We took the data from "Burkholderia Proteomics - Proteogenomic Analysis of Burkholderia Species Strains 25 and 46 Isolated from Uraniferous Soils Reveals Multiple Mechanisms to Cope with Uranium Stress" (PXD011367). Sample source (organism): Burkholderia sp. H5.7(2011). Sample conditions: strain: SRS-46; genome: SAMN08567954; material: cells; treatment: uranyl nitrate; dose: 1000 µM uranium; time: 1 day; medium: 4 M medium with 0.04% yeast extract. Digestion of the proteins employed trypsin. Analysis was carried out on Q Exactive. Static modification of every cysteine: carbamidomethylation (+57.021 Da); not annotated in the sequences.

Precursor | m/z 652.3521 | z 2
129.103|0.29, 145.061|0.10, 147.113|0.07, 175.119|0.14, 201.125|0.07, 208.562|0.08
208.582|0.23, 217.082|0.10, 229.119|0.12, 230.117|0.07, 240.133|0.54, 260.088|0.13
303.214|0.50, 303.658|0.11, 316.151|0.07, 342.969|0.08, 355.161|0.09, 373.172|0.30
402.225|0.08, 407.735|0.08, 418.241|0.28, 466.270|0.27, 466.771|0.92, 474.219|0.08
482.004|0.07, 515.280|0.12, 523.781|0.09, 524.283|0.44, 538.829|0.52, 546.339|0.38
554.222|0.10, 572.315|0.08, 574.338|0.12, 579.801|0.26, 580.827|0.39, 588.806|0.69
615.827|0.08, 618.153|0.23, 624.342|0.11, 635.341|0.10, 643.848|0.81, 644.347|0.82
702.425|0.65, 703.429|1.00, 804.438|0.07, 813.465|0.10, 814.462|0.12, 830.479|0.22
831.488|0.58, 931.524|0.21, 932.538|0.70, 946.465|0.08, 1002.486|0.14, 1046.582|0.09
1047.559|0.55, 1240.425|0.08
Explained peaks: 147.113 = y1 | 303.214 = y2 | 418.241 = y3 | 546.339 = y4 | 702.425 = y6 | 830.479 = y7 | 931.524 = y8 | 466.270 = y8++ | 523.781 = y9++ | 145.061 = b2 | 373.172 = b4 | 474.219 = b5 | 129.103 = y1-H2O | 813.465 = y7-NH3 | 240.133 = b3-H2O | 355.161 = b4-H2O | 316.151 = int SLD
Assignment: GSLDTQGVKDRK
Posterior probability: 0.99
Elemental formula: C53H94N18O20
Precursor error: +0.4 ppm
Share of listed intensity explained: 29%
Bonds covered: 9 of 11
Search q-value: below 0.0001
Source protein: Small ribosomal subunit protein uS12 (rpsL, A0A081V0Z1)
Residues: 100-111
Measured neutral mass: 1302.690 Da
Stretches of unproven order: G1-S2, G7-V8